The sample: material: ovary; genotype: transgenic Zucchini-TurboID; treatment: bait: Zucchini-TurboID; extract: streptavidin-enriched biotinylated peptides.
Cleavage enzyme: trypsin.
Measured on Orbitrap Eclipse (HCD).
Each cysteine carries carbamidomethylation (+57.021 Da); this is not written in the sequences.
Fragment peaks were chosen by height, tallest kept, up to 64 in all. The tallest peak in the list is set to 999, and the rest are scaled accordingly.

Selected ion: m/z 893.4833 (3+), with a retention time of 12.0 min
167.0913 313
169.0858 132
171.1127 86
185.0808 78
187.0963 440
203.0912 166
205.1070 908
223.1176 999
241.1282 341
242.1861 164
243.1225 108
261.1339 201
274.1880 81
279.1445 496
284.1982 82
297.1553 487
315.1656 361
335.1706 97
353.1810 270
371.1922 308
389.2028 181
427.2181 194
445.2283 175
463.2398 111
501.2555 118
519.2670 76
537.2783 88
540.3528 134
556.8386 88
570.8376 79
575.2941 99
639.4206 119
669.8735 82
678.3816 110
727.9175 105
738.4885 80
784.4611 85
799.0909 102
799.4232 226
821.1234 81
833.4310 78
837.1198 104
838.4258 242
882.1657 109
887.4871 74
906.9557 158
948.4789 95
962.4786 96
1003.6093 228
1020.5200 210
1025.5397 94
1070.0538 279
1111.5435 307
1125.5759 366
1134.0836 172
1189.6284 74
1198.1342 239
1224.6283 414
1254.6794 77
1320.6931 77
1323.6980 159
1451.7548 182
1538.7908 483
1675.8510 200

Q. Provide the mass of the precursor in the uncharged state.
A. From (m/z − 1.00728) × 3 we get 2677.428 Da.

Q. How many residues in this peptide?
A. Residues: 24.

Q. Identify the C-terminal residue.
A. A, alanine.

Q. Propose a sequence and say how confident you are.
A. GLIKQVVQHHSQVIYTRATKGDEA (confidence 99%)

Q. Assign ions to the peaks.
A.
internal SQV-H2O: 297.1553
y14: 1538.7908
y11: 1224.6283
y20-NH3++: 1125.5759
internal SQV: 315.1656
y10: 1111.5435
y19++: 1070.0538
y15++: 838.4258
y21++: 1198.1342
b9: 1003.6093
y21+++ 13C: 799.4232
y18++: 1020.5200
y15: 1675.8510
y13: 1451.7548
y20++: 1134.0836
y12: 1323.6980
y16++: 906.9557
b5: 540.3528
b6: 639.4206
b12++: 678.3816
b13++: 727.9175
y21+++: 799.0909
y17-NH3++: 962.4786
y9: 948.4789
b2: 171.1127
b14++: 784.4611
b12-NH3++: 669.8735
b3: 284.1982
b7: 738.4885
b10++: 570.8376
y22++: 1254.6794
y21-NH3++: 1189.6284
prec-H2O+++: 887.4871